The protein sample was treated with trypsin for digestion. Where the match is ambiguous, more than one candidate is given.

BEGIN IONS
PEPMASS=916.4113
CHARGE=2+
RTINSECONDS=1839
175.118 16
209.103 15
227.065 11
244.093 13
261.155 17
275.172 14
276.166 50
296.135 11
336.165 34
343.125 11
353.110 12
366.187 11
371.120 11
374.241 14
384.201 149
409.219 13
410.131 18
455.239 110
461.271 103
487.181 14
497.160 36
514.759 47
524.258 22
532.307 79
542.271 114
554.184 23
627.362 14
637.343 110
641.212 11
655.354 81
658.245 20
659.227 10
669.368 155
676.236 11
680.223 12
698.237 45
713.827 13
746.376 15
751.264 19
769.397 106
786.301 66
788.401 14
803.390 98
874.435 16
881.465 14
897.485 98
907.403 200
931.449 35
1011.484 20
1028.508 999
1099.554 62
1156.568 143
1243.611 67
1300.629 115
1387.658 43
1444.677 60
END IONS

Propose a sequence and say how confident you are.
QDGSGSGSGAPGAGGGNLETR (near certain, 99%)

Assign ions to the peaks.
175.118: y1 +R
276.166: y2 +T
746.376: y7
803.390: y8 +G
874.435: y9 +A
931.449: y10 +G
1028.508: y11 +P
514.759: y11++
1099.554: y12 +A
1156.568: y13 +G
1243.611: y14 +S
1300.629: y15 +G
1387.658: y16 +S
1444.677: y17 +G
244.093: b2 +QD
1011.484: y11-NH3
713.827: y17-H2O++
227.065: b2-NH3
371.120: b4-NH3
658.245: b8-H2O
659.227: b8-NH3
786.301: b10-H2O
907.403: p-H2O++

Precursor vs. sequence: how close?
The mass error is -0.7 ppm, as the calculated m/z is 916.4119.

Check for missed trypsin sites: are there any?
No missed sites.